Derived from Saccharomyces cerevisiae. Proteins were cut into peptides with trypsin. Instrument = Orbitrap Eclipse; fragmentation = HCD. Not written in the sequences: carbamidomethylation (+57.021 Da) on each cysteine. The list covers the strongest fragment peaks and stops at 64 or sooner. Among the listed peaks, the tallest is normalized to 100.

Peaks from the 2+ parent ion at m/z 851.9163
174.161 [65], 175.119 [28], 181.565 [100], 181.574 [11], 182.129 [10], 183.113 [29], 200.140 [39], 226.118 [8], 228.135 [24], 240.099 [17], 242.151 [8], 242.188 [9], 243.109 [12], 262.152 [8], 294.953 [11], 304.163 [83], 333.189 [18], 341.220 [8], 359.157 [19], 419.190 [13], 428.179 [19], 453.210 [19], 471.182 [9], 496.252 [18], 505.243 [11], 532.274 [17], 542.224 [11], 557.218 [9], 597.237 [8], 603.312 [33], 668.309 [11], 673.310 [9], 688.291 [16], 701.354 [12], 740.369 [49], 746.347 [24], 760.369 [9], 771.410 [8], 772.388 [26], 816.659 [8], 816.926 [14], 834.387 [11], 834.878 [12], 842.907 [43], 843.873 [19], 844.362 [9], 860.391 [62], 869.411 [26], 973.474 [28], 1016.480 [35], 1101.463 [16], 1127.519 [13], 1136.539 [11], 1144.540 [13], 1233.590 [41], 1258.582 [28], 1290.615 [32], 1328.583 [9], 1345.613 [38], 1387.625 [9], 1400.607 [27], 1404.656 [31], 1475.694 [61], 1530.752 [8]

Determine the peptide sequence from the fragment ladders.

With m/z 851.9163 and charge 2+, the precursor has a neutral mass of 1701.818 Da.

y series, read from the C-terminus, starting from water plus a proton (19.018):
y1 175.119: +156.101 = R
y2 262.152: +87.033 = S
y3 333.189: +71.037 = A
y4 496.252: +163.063 = Y
y6 746.347: +250.095 = a gap that may be S + Y (this step gives no order)
y7 860.391: +114.044 = N
y8 973.474: +113.083 = L/I
y9 1136.539: +163.065 = Y
y10 1233.590: +97.051 = P
y11 1290.615: +57.025 = G
y12 1404.656: +114.041 = N
y13 1475.694: +71.038 = A
Spacing between the final y ion and MH+: 227.13 = a gap that may be A + R, or L/I + N, or Q + V (this step gives no order)

From these steps alone: [gap 227.13]ANGPYLN[gap 250.095]YASR. Read L as L or I.

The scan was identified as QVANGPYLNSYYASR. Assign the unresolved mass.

The gap of 227.13 is QV, calculated 227.127.
The gap of 250.095 is SY, calculated 250.095.
The whole peptide comes to 1701.811 Da, against 1701.818 measured.

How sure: confident
Fragment annotation: {"y1": 175.12, "a2": 200.14, "b2": 228.14, "ANG internal": 243.11, "y2": 262.15, "y3": 333.19, "b5-NH3": 453.21, "y4": 496.25, "y6": 746.35, "parent-H2O++": 842.91, "y7": 860.39, "y8": 973.47, "y9": 1136.54, "y10": 1233.59, "y11": 1290.62, "y12-NH3": 1387.63, "y12": 1404.66, "y13": 1475.69}